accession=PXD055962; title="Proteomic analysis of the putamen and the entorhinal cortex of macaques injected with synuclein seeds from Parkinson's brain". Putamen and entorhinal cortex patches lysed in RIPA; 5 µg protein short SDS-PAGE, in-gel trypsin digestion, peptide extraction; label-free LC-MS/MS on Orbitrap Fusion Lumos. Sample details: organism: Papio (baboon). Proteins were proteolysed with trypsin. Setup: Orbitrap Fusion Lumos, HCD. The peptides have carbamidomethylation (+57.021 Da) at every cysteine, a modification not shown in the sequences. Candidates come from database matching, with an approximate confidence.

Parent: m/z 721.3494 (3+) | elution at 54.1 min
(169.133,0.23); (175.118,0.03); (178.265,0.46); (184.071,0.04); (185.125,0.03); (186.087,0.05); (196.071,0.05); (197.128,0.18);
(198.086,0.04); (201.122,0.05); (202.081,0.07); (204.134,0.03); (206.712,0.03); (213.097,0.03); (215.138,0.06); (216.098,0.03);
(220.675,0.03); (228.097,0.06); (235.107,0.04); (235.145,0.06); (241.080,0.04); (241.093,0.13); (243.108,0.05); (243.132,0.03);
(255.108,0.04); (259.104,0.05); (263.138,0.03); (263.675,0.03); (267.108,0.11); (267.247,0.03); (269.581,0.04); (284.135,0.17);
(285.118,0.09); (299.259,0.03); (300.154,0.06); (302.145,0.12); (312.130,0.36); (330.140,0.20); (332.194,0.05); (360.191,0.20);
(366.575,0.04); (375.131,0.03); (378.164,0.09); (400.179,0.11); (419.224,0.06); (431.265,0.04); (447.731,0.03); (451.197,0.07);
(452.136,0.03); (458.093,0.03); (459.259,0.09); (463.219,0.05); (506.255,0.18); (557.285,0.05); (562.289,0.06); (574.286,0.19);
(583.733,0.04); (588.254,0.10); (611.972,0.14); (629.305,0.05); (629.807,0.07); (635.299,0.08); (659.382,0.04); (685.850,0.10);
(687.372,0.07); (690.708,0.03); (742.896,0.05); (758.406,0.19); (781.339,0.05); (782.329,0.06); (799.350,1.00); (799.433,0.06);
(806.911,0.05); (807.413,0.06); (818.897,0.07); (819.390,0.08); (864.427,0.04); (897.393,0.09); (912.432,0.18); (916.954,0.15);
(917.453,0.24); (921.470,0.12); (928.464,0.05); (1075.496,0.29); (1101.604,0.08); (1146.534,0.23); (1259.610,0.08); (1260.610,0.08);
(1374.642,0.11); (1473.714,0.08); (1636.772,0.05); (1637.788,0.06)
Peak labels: {"204.134": "y2 +GK", "451.197": "y4 +CS", "588.254": "y5 +H", "799.350": "y7 +PN", "400.179": "y7 2+", "912.432": "y8 +I", "1075.496": "y9 +Y", "1146.534": "y10 +A", "1259.610": "y11 +L", "1374.642": "y12 +D", "1473.714": "y13 +V", "1636.772": "y14 +Y", "818.897": "y14 2+", "916.954": "y16 2+ +PV", "202.081": "b3 +GGS", "259.104": "b4 +G", "330.140": "b5 +A", "781.339": "y7-H2O", "782.329": "y7-NH3", "184.071": "b3-H2O", "241.093": "b4-H2O", "312.130": "b5-H2O", "302.145": "a5", "198.086": "int SGA-H2O", "216.098": "int SGA", "300.154": "int DLA", "360.191": "int PVY", "378.164": "int YVD", "459.259": "int PVYV", "463.219": "int DLAY", "574.286": "int PVYVD", "687.372": "int PVYVDL", "917.453": "y16 2+ isotope", "1260.610": "y11 isotope", "1637.788": "y14 isotope"}
Suggested sequence: GGSGAPVYVDLAYIPNHCSGK (very strong)
Modifications: only the fixed ones | Mass error: +0.1 ppm | Share of listed intensity explained: 54%